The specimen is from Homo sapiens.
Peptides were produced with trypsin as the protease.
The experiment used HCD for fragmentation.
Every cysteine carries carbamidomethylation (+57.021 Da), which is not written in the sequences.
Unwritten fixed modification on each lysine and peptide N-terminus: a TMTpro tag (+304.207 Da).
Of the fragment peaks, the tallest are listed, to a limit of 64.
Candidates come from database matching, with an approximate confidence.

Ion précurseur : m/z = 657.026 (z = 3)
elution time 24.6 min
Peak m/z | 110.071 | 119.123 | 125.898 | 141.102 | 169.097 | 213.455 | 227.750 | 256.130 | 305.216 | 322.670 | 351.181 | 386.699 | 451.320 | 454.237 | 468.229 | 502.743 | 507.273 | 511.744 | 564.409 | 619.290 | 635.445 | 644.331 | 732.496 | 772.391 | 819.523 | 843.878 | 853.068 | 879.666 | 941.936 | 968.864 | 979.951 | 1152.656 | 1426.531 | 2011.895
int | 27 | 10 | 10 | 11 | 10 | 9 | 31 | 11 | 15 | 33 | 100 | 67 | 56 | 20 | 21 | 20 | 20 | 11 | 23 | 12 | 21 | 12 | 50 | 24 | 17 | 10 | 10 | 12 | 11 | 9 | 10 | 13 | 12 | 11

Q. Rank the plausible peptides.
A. {"SDHGAYSQSPAIK": 0.99}

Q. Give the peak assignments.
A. 451.320: y1 +K; 564.409: y2 +I; 635.445: y3 +A; 732.496: y4 +P; 819.523: y5 +S; 507.273: b2 +SD; 644.331: b3 +H; 322.670: b3(2+); 351.181: b4(2+) +G; 772.391: b5 +A; 386.699: b5(2+); 468.229: b6(2+) +Y; 511.744: b7(2+) +S; 619.290: b9(2+) +QS; 502.743: b7-18(2+); 141.102: internal PA-28; 169.097: internal PA; 256.130: internal SPA; 110.071: imm H; 305.216: whole tag

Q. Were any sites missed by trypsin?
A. The peptide contains none.

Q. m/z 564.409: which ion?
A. The annotation at m/z 564.409 is y2, which stands for the last 2 residues (IK), charge 1+.